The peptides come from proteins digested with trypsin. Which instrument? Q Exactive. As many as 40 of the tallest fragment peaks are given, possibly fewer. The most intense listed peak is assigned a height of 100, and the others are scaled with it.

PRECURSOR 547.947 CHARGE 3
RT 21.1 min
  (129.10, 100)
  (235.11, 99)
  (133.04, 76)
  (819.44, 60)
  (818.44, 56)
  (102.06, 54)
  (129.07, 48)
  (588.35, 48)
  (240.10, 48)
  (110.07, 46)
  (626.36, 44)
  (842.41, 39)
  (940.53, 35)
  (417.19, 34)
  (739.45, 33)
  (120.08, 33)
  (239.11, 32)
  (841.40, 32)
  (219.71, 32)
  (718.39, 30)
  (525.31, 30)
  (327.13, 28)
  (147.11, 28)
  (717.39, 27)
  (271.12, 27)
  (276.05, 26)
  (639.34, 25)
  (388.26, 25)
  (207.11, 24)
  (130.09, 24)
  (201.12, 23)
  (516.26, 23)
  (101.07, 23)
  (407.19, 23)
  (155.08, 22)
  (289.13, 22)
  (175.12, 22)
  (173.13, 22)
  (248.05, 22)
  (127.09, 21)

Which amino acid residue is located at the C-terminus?
Lysine, K.

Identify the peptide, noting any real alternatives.
C[+57.0215]KQVEEELTHLQK, 99%

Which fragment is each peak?
147.11 = y1 | 388.26 = y3 | 525.31 = y4 | 626.36 = y5 | 739.45 = y6 | 289.13 = b2 | 417.19 = b3 | 516.26 = b4 | 129.10 = y1-H2O | 130.09 = y1-NH3 | 271.12 = b2-H2O | 133.04 = a1 | 101.07 = immonium Q | 102.06 = immonium E | 110.07 = immonium H

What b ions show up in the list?
b2, b3 and b4.

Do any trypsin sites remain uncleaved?
Missed cleavage count: 1; located after K2.

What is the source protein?
Isoform 2 of Tropomyosin alpha-4 chain (TPM4, P67936-2), residues 36 to 48.